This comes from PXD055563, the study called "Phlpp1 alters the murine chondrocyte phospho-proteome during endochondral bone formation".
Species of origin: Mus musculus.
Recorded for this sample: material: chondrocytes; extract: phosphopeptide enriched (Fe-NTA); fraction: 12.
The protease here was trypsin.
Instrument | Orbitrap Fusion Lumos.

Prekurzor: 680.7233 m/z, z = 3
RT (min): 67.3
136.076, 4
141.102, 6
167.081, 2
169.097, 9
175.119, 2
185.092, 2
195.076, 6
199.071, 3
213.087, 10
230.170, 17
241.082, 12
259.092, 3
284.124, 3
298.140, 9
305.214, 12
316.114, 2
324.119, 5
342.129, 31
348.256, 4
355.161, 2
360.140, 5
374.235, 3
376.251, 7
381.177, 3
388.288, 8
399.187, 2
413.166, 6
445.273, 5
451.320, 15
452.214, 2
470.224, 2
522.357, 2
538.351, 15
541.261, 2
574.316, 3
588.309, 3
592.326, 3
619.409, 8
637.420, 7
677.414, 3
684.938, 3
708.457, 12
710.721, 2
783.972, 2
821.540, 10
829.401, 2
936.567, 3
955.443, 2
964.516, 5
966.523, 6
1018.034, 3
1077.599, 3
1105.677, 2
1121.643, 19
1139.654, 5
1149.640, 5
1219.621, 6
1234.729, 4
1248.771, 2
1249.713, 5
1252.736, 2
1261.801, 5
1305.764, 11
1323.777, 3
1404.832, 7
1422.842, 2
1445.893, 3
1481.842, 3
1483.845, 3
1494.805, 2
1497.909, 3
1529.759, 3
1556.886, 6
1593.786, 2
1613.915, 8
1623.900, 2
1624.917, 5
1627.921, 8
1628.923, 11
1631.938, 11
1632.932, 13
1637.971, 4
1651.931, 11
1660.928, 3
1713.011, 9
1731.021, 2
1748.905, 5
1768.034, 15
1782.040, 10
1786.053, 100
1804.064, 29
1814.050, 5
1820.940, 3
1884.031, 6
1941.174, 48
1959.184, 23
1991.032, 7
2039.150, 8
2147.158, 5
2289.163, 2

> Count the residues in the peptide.
Number of residues: 10.

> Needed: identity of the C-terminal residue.
K, lysine.

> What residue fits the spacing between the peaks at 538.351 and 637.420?
Between the peaks lies a gap of 99.069, matching valine (V), for which the residue mass is 99.068.

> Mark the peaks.
305.214: cleaved tag, 348.256: a1, 376.251: b1, 445.273: b2-H3PO4, 451.320: y1, 538.351: y2, 574.316: b3-H3PO4, 619.409: y3-H2O, 637.420: y3, 684.938: y7++, 708.457: y4, 783.972: y9-H3PO4++, 821.540: y5, 936.567: y6, 1121.643: b5-H3PO4, 1219.621: b5, 1234.729: b6-H3PO4, 1305.764: b7-H3PO4, 1404.832: b8-H3PO4, 1497.909: y8

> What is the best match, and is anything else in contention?
[TMTpro]-AS[Phospho]EK[TMTpro]DIAVSK[TMTpro]
Certainty: near certain, 99%
Other possibilities: none close